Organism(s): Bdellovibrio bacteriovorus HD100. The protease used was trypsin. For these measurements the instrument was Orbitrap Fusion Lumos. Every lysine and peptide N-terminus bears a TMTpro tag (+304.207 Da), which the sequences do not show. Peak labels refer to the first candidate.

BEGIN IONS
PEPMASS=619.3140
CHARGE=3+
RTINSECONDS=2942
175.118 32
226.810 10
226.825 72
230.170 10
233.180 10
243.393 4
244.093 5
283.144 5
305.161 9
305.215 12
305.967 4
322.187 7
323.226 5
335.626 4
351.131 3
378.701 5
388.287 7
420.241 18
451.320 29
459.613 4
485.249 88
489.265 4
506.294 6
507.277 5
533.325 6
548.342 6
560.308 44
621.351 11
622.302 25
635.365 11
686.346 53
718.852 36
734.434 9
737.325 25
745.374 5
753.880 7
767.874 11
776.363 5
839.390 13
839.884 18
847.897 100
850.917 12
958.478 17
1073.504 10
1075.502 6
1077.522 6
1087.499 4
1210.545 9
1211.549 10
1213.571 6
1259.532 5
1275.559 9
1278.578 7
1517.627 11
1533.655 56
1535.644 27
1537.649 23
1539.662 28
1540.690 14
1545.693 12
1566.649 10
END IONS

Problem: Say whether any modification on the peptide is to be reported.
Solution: None to report.

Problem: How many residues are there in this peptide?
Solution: A total of 10 residues.

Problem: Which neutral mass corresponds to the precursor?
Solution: 1854.920 Da. Working: subtract the proton mass 1.00728 from the m/z, then multiply by 3.

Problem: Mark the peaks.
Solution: {"y3": 485.249, "b7²⁺": 686.346, "y6²⁺": 560.308, "y9²⁺": 718.852, "y1": 175.118, "b3": 622.302, "b4": 737.325, "b1": 420.241, "cleaved tag": 305.215, "b8²⁺": 767.874, "DSK internal": 635.365, "y2-NH3": 305.161, "y2": 322.187, "b2": 507.277, "b2-H2O": 489.265}

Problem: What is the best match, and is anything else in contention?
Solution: DSDDSKDYFR
ID confidence: 99%